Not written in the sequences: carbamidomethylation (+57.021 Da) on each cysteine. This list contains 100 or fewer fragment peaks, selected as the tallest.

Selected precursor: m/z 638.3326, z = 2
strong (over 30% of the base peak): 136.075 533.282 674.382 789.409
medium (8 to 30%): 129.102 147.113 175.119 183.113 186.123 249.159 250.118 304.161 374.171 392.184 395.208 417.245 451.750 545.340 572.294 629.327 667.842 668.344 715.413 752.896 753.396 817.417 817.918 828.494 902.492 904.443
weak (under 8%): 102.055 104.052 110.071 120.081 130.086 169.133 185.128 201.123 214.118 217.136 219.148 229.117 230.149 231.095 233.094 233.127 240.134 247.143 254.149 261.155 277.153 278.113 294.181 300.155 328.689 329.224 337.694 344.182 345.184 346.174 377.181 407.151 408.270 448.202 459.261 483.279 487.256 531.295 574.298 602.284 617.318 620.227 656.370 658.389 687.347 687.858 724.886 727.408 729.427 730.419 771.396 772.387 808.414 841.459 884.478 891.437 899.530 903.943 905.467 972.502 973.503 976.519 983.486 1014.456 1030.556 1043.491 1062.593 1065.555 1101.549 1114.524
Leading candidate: (pyro)-QVYLDEKIER
Est. probability: 0.99
Alternative assignments: none
Modified residues: cyclisation to pyroglutamate on the N-terminus; Calculated monoisotopic mass: 1274.6507 Da; Precursor mass error: -0.0 ppm; Intensity explained: 56%; Bonds covered: 8 of 9; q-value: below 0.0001; Measured neutral mass: 1274.651 Da
Explained peaks: Imm-E (102.055), Imm-Y (136.075), y1 (175.119), a2 (183.113), int LD-CO (201.123), int LD (229.117), int YL-CO (249.159), int YL (277.153), y2 (304.161), y5-H2O++ (328.689), y5++ (337.694), a3 (346.174), b3 (374.171), int YLD (392.184), y6++ (395.208), y3 (417.245), y7++ (451.750), a4 (459.261), b4 (487.256), y8++ (533.282), y4 (545.340), y9-NH3++ (574.298), b5 (602.284), prec-H2O++ (629.327), y5-H2O (656.370), y5 (674.382), y6-H2O (771.396), y6-NH3 (772.387), y6 (789.409), y7-H2O (884.478), y7 (902.492), b8 (972.502), b8 M+1 (973.503), y8 (1065.555), b9 (1101.549)
Apparently also in the isolation window: NVYAIGPTATIR [z=2] - b2 (214.118), b3 (377.181), y6 (658.389), y7 (715.413), y8 (828.494), y9 (899.530), y10 (1062.593)

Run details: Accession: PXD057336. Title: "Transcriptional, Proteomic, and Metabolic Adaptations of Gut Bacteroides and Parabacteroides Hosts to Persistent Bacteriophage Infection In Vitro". Protein digestion was performed with trypsin. Tandem mass spectra were obtained on Orbitrap Exploris 480 by means of HCD fragmentation.